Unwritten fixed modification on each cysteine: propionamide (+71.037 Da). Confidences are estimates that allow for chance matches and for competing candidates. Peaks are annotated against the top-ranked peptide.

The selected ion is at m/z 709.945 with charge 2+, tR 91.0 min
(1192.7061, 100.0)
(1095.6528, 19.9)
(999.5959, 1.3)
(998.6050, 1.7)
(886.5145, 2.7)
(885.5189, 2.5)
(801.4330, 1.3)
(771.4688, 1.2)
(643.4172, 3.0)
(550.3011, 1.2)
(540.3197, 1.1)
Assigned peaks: int PPLNQ = 550.30; y5 = 643.42; y6 = 771.47; y7 = 885.52; y7+i = 886.51; y8 = 998.61; y9 = 1095.65; y10 = 1192.71
Call: LIPPLNQLELLR, high, 99%
Chemical formula: C66H115N17O17
Measured neutral mass: 1417.875 Da
Order taken from the database: L8-R12

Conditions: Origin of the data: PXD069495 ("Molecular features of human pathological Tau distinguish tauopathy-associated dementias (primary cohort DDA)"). This sample is of Homo sapiens origin. Recorded for this sample: material: cerebral cortex; clinical group: chronic traumatic encephalopathy; extract: sarkosyl-insoluble fraction. Proteins were proteolysed with trypsin. Data acquired on timsTOF Pro.